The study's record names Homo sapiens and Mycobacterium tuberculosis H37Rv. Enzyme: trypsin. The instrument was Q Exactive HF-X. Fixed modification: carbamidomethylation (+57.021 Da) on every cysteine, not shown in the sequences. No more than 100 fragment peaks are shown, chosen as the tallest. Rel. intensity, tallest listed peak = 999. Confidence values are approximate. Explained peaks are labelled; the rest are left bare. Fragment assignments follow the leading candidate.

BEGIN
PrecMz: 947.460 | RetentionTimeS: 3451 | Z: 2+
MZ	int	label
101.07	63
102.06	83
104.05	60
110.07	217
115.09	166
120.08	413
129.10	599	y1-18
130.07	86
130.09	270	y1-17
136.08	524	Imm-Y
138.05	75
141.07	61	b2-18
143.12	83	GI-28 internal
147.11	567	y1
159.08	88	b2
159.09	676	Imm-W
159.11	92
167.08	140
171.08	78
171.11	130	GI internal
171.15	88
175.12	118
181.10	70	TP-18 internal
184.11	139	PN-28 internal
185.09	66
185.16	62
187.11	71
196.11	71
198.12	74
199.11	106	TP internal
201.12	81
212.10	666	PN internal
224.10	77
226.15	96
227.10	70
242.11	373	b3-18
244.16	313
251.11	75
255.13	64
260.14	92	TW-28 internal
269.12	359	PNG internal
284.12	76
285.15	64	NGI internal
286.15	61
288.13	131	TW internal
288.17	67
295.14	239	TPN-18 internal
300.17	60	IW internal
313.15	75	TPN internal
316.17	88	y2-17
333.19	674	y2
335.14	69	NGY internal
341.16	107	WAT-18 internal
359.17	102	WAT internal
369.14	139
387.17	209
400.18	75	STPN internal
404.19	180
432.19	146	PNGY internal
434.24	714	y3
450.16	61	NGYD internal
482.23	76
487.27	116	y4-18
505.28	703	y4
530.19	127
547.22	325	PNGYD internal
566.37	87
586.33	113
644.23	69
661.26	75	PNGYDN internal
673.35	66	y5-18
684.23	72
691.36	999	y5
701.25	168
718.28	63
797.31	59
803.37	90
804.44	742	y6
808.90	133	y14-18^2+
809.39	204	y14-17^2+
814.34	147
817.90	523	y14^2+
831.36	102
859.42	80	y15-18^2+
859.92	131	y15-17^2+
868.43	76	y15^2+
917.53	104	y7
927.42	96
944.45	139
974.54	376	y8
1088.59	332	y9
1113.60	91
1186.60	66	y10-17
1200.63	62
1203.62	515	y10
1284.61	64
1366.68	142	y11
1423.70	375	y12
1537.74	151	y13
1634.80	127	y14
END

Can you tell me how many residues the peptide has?
Its length is 17 residues.

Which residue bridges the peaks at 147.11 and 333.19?
Here the gap is 186.08, a match for tryptophan (W) with its residue mass of 186.08.

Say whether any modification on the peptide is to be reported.
None.

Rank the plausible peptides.
ASTPNGYDNGIIWATWK
Chance of being right: 99%
Other possibilities: none in contention

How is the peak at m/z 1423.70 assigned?
m/z 1423.70: y12, the last 12 residues (GYDNGIIWATWK), charge 1+.

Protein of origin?
Fibrinogen gamma chain (FGG, P02679, Homo sapiens), residues 383 to 399.